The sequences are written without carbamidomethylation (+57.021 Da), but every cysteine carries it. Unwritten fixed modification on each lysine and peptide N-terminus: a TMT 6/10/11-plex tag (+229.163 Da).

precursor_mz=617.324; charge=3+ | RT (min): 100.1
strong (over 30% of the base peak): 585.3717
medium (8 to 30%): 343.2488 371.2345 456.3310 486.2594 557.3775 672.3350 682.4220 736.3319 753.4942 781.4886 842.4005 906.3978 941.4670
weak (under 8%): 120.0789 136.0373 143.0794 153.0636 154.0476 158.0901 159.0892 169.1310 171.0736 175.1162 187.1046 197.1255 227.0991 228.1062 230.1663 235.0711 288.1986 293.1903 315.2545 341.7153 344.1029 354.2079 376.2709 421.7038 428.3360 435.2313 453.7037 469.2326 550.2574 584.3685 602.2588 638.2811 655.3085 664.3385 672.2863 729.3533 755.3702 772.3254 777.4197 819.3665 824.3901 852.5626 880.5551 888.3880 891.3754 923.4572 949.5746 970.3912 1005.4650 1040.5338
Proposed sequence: LLEPVVSM[Oxidation]WDM[Oxidation]LR
Confidence: 0.99
Molecular formula: C80[13C]4H137N18[15N]O23S2
Theoretical neutral mass: 1848.9681 Da
Backbone bonds with an ion: 11 of 12
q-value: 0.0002
Protein: Vacuolar protein sorting-associated protein 4B (Vps4b, P46467)
Residues: 404-416
Species: Mus musculus
Fragment assignments:
mz,ion
585.37,b3
781.49,b5
456.33,b2
682.42,b4
672.34,y5-CH4SO
343.25,b1
753.49,a5
906.40,y7-CH4SO
736.33,y5
371.23,y3-CH4SO
557.38,a3
486.26,y4-CH4SO
230.17,whole tag
175.12,y1
550.26,y4
159.09,imm W
169.13,int(PV-CO)
819.37,y6-CH4SO
1005.47,y8-CH4SO
315.25,a1
880.56,b6
435.23,y3
197.13,int(PV)
288.20,y2
970.39,y7
235.07,int(SM[Oxidation])
949.57,b7-H2O
428.34,a2
158.09,y1-NH3
187.10,int(VS)
227.10,int(EP)
852.56,a6

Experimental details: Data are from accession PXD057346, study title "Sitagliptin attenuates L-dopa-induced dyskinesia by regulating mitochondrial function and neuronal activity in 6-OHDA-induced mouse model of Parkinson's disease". This sample is of Mus musculus origin. The sample: run type: fraction series; material: striatum; mixed conditions: vehicle + L-dopa and sitagliptin + L-dopa; fraction: fraction 11. Digestion protease: trypsin. How were the spectra acquired? On Orbitrap Exploris 240, using HCD.